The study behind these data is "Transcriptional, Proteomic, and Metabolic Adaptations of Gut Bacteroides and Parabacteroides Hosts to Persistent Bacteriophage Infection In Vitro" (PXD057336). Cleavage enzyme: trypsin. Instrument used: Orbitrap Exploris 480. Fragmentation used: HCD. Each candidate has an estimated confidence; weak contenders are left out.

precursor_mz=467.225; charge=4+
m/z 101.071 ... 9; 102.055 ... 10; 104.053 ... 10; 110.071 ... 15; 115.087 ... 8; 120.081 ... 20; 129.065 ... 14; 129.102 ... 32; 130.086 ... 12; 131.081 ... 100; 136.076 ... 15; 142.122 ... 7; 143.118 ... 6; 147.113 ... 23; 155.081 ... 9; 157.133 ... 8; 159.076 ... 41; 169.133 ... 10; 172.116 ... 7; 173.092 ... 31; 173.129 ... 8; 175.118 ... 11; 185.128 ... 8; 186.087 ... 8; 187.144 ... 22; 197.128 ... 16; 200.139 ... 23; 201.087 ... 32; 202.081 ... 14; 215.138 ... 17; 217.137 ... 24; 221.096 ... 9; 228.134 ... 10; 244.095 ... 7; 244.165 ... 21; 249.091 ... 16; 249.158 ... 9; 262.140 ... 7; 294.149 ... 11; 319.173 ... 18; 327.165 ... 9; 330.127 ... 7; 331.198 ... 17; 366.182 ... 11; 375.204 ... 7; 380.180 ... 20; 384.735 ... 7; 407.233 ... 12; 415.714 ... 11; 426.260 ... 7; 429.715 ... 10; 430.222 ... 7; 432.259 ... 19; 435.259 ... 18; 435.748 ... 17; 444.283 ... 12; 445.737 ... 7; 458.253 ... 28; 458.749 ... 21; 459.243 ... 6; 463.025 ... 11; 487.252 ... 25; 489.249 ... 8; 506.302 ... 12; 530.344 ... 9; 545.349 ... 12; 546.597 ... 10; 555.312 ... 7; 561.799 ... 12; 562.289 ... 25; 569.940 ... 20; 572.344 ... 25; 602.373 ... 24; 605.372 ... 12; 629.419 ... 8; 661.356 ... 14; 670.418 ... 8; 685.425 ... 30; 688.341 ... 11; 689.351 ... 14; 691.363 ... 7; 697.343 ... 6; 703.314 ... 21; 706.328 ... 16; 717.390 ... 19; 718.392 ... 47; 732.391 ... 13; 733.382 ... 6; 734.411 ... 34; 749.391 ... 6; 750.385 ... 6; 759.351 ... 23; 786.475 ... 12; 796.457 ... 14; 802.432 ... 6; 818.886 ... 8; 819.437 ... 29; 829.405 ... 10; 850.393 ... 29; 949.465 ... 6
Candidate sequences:
1. SAAGDAHLGHVFTDGPADK: very strong, 99%
Elemental formula: C80H120N24O28
Theoretical neutral mass: 1864.8704 Da
Organism: Bacteroides intestinalis
Order not fixed by the main ion series: S1-A2, G4-A6, H7-H10, T13-D14, P16-A17
Assigned peaks: 110.071 Imm-H, 120.081 Imm-F, 129.102 y1-18, 130.086 y1-17, 131.081 a2, 147.113 y1, 159.076 b2, 262.140 y2, 430.222 y4, 487.252 y5, 569.940 y17^3, 688.341 y13-18^2, 697.343 y13^2, 703.314 y7, 818.886 y16^2, 850.393 y8, 949.465 y9
Probable second peptide in the scan: M(+15.99)TIQLSPK/2 at m/z 467.25, with 244.165 y2, 249.091 b2, 331.198 y3, 444.283 y4, 685.425 y6, 786.475 y7